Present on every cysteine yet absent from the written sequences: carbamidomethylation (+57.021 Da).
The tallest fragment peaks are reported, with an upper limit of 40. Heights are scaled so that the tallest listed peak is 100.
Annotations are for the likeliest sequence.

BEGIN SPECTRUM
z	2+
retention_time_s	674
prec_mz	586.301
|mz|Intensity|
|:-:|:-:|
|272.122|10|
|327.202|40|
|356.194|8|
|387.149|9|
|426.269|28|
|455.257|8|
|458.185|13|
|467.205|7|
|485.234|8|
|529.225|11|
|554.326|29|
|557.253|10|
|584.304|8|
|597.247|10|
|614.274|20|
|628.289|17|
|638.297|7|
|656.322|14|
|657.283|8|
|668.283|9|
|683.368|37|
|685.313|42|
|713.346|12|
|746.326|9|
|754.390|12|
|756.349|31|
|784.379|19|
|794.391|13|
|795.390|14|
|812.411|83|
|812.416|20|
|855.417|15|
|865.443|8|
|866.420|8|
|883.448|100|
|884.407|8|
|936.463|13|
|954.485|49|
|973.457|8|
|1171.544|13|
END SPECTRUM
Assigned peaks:
y3-NH3	272.12
b3	327.20
internal QVQ	356.19
internal QEE	387.15
b4	426.27
internal VQVQ	455.26
internal QEEA	458.19
internal QVQE	485.23
b5	554.33
b6	683.37
y7	746.33
b7-NH3	795.39
b7	812.42
b8-H2O	865.44
b8-NH3	866.42
b8	883.45
b9	954.49
y9	973.46
Match: VVQVQEEAAQA
ID confidence: very strong, 99%
Other candidates: none close
Modifications: none | Monoisotopic mass: 1170.5881 Da | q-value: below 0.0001 | Protein match: Uncharacterized protein (Amuc_0362, B2UMZ5) | Position in protein: 130-140 | Residues the ladder does not order: Q10-A11

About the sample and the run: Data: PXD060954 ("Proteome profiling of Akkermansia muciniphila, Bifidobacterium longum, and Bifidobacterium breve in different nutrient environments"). organism=Akkermansia muciniphila ATCC BAA-835. Sample details: strain: ATCC BAA-835; treatment: monoculture; medium: BHI base medium; material: cell pellet; time: 24 h. Peptides were produced with trypsin as the protease. Run on timsTOF Pro.